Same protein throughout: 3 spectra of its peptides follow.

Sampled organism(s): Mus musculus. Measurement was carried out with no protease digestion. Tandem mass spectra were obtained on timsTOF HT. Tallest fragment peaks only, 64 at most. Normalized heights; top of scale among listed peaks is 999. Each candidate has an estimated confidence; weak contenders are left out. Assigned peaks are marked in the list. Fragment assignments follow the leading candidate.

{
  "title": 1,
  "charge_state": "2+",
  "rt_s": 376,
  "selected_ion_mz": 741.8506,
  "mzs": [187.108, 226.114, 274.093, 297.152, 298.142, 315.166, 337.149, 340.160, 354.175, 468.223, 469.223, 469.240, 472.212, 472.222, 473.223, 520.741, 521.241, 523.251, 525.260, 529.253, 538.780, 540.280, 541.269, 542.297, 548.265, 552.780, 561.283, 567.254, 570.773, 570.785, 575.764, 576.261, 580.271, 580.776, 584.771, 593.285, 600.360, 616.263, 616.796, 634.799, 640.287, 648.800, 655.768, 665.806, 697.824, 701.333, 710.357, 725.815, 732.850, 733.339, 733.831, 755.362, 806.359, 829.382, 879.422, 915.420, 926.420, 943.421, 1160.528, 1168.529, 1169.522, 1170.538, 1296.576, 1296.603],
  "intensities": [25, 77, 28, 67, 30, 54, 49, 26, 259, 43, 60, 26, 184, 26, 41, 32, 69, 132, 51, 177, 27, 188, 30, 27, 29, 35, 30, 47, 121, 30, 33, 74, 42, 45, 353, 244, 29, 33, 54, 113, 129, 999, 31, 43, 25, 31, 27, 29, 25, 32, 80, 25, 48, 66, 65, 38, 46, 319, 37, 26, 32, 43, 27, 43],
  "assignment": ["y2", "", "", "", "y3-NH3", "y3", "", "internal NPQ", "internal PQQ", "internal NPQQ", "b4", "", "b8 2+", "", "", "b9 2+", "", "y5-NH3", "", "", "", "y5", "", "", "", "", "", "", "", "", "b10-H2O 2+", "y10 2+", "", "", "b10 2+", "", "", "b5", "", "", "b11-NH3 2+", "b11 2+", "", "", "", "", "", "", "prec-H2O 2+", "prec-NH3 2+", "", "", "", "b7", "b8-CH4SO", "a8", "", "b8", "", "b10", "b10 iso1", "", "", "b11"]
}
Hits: {"HPPHM(ox)NVNPQQPA": "near certain"}

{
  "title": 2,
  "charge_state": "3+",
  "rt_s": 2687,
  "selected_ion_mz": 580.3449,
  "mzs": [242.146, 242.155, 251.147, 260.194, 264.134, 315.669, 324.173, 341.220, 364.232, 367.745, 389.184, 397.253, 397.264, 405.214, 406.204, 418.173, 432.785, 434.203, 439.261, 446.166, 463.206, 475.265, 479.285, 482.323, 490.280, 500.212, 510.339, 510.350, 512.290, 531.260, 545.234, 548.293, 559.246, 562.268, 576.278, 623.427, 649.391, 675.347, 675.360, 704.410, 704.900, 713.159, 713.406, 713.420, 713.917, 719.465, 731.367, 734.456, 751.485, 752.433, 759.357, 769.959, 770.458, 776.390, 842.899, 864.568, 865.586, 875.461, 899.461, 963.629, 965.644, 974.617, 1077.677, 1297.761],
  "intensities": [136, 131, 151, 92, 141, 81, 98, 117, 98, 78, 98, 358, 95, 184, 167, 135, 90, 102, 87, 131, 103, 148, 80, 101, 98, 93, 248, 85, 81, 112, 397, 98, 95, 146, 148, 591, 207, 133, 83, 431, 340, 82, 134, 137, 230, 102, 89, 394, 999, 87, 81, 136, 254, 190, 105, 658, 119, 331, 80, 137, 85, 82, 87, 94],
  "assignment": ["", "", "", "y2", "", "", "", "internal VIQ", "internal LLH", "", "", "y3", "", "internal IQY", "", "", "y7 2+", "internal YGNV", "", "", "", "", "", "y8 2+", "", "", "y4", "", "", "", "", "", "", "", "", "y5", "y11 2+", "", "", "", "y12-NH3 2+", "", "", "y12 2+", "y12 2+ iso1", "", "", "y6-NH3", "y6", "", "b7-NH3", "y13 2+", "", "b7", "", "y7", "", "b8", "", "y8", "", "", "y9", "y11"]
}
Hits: {"TVIQYGNVIQLLHLK": "near certain"}

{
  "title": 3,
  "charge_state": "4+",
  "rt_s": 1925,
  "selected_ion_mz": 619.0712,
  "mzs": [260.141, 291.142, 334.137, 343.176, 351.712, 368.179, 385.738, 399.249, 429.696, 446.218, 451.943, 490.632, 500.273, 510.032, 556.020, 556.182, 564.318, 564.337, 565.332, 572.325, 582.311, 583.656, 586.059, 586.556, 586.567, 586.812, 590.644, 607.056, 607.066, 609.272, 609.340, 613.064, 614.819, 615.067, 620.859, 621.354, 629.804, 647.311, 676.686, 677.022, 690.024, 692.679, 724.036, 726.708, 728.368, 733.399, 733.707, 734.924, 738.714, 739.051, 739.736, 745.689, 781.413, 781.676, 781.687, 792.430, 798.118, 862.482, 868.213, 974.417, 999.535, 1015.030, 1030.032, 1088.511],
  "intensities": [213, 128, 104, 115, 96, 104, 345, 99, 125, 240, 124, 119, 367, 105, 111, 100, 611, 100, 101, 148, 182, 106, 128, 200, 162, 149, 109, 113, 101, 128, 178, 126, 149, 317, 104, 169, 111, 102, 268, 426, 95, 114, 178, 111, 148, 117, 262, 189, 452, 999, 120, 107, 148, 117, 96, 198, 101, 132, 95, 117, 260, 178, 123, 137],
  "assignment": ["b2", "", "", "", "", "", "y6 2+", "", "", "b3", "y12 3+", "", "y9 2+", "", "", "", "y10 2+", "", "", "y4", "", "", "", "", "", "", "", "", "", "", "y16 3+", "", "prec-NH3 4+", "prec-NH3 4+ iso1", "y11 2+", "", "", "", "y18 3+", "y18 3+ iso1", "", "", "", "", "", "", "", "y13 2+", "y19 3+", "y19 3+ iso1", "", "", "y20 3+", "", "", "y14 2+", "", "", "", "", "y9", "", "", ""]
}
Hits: {"MKWSDNKDDILKGGDVVRLFH": "near certain"}

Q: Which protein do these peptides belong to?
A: Inositol 1,4,5-trisphosphate-gated calcium channel ITPR1 (Itpr1, P11881).